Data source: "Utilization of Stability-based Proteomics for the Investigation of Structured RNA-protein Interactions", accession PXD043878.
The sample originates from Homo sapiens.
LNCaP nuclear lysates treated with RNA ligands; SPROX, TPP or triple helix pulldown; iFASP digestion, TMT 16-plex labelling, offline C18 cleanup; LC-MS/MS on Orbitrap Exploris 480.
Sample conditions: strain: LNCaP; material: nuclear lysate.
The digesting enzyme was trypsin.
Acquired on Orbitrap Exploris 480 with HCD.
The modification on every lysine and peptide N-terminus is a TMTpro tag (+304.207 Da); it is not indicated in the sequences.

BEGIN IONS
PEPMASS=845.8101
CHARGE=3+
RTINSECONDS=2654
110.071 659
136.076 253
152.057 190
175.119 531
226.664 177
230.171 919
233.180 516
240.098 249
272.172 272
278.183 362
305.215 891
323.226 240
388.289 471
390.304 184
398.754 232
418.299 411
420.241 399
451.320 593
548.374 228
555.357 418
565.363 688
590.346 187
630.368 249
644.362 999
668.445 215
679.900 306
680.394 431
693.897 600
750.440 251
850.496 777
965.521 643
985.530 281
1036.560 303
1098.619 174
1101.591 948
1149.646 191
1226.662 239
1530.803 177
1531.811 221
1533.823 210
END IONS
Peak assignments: 451.320 [y1 +K]; 565.363 [y2 +N]; 680.394 [y3 +D]; 850.496 [y5 +GL]; 965.521 [y6 +N[+0.9840]]; 1036.560 [y7 +A]; 1149.646 [y8 +L]; 420.241 [b1 +D]; 644.362 [b6(2+)]; 693.897 [b7(2+) +V]; 750.440 [b8(2+) +L]; 136.076 [immonium Y]; 305.215 [intact tag]
Rank 1: DGKYSQVLAN[+0.9840]GLDNK
Assignment confidence: 0.99
Calculated monoisotopic mass: 2534.4162 Da
Precursor error: -3.0 ppm
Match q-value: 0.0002
Protein match: Small ribosomal subunit protein uS13 (RPS18, P62269)
Position in protein: 92-106
Species: Homo sapiens
Stretches of unproven order: G2-Q6, G11-L12